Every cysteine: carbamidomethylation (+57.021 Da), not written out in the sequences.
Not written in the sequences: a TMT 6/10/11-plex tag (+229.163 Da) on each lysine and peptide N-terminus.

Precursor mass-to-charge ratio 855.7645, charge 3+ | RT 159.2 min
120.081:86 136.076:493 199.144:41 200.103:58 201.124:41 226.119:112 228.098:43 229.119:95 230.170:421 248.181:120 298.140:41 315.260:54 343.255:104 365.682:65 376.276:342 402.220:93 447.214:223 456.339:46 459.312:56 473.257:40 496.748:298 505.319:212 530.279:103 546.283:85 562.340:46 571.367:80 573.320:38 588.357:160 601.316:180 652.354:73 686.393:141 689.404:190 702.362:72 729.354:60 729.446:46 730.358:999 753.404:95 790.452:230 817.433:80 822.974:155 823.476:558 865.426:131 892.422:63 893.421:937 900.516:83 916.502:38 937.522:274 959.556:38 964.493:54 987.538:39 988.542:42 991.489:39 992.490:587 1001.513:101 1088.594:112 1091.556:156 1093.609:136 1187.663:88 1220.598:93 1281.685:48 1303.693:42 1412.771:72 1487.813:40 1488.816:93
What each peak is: 376.28 [y1] | 505.32 [y2] | 652.35 [y3] | 753.40 [y4] | 1001.51 [y6] | 402.22 [b2] | 473.26 [b3] | 530.28 [b4] | 601.32 [b5] | 730.36 [b6] | 893.42 [b7] | 992.49 [b8] | 1091.56 [b9] | 1220.60 [b10] | 588.36 [y3-CH4SO] | 689.40 [y4-CH4SO] | 790.45 [y5-CH4SO] | 937.52 [y6-CH4SO] | 1093.61 [y8-CH4SO] | 1281.69 [y10-CH4SO] | 729.35 [y11-NH3²⁺] | 573.32 [a5] | 702.36 [a6] | 865.43 [a7] | 964.49 [a8] | 199.14 [internal VV] | 200.10 [internal AGA] | 201.12 [internal VE-CO] | 229.12 [internal VE] | 120.08 [imm F] | 136.08 [imm Y] | 230.17 [intact tag]
Proposed peptide: GDAGAEYVVESTGVFTTM[+15.9949]EK
P(correct): 0.99
Molecular formula: C106[13C]8H179N23[15N]2O39S
Monoisotopic mass: 2564.2722 Da
Explained intensity: 68%
Bond coverage: 14 of 19
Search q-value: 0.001
Protein: Glyceraldehyde-3-phosphate dehydrogenase (GAPDH, P04406)
Residues: 88-107
Precursor neutral mass: 2564.272 Da
Peptide ends: one end was not made by the enzyme
Residues the ladder does not order: G1-D2, S11-V14, F15-T16

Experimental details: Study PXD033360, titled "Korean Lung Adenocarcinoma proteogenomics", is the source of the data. The sample was prepared from Homo sapiens. Conditions of this sample: material: lung tissue; clinical group: never-smoker lung adenocarcinoma without EGFR or ALK alteration; extract: tryptic peptides, high-pH reversed-phase fraction, global proteome; fraction: 24. Proteolytic enzyme: trypsin. Data were collected with HCD fragmentation on Q Exactive.